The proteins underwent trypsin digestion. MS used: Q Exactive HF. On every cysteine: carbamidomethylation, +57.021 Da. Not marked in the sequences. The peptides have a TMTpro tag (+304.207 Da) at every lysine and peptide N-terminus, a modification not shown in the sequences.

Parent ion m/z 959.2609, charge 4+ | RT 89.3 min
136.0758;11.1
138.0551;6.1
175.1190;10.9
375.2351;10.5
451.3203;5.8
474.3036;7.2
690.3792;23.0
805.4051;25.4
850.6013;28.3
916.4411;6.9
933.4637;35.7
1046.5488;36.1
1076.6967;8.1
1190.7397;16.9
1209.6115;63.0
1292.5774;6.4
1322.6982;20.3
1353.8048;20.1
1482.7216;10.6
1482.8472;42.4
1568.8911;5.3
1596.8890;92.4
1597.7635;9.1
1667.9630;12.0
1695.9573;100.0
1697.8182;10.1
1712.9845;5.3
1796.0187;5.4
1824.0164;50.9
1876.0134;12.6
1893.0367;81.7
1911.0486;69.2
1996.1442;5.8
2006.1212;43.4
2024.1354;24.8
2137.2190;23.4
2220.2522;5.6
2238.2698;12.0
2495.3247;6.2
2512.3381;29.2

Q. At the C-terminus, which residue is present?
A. R = arginine.

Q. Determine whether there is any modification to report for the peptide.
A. None.

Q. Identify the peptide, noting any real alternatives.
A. LKPENYENVQSLLTNCIYLQDSEVTVR (prob. 98%)

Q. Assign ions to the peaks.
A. 1695.9573 b9 | 1596.8890 b8 | 1893.0367 b11-H2O | 1911.0486 b11 | 1209.6115 y10 | 1824.0164 b10 | 2006.1212 b12-H2O | 1482.8472 b7 | 1046.5488 y9 | 933.4637 y8 | 2512.3381 b16 | 850.6013 b2 | 805.4051 y7 | 2024.1354 b12 | 2137.2190 b13 | 690.3792 y6 | 1322.6982 y11 | 1353.8048 b6 | 1190.7397 b5 | 2238.2698 b14 | 1667.9630 a9 | 136.0758 immonium Y | 175.1190 y1 | 1482.7216 y12 | 375.2351 y3 | 1697.8182 y14 | 1076.6967 b4 | 474.3036 y4 | 916.4411 y8-NH3 | 2495.3247 b16-NH3 | 1996.1442 a12 | 2220.2522 b14-H2O | 1796.0187 a10 | 1568.8911 a8

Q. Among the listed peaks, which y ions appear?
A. y1, y3, y4, y6, y7, y8, y9, y10, y11, y12 and y14.

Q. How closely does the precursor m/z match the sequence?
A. The computed m/z is 959.2614; the error is therefore -0.6 ppm.

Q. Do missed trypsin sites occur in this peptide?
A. None were missed.